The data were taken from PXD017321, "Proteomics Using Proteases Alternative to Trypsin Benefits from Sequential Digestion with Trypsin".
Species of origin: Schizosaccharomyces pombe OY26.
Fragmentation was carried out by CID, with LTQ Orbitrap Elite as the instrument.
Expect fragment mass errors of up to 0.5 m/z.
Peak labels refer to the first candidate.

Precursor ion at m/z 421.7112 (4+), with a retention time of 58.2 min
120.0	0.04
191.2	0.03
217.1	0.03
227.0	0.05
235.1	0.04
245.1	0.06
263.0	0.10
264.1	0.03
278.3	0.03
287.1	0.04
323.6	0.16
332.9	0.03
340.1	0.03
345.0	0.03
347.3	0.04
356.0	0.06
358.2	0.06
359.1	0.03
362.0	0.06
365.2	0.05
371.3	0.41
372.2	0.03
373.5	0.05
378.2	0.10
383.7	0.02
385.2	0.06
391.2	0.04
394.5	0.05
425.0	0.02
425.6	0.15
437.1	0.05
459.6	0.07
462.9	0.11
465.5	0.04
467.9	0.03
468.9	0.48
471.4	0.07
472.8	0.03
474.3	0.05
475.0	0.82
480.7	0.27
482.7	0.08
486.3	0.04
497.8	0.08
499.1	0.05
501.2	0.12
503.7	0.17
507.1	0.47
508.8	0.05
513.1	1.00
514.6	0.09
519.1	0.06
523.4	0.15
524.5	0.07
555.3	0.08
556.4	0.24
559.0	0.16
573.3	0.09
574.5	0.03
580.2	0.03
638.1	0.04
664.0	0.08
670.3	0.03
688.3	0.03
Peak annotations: y3 +LPE = 358.2, y4 +K = 486.3, y5 +S = 573.3, y6 +D = 688.3, b2 +FD = 263.0, b7++ = 425.6, b9++ +FD = 556.4, b9+++ = 371.3, b11++ +SK = 664.0, b12+++ +L = 480.7, y13-H2O+++ or b13-H2O+++ = 507.1, y13+++ or b13+++ = 513.1
Rank 1: FDTKKNDFDSKLPE
Chance of being right: 99%
Next best: n/a
Modifications: none
Calculated mass: 1682.8152 Da
Error: +0.3 ppm
Intensity explained: 41%
Cleavages seen: 7 of 13
From protein: Vesicle-associated membrane protein-associated protein scs2 (scs2, O60119)
Position in protein: 289-302
Protein's organism: Schizosaccharomyces pombe
Neutral mass: 1682.816 Da
Stretches of unproven order: F1-D2, T3-D7, P13-E14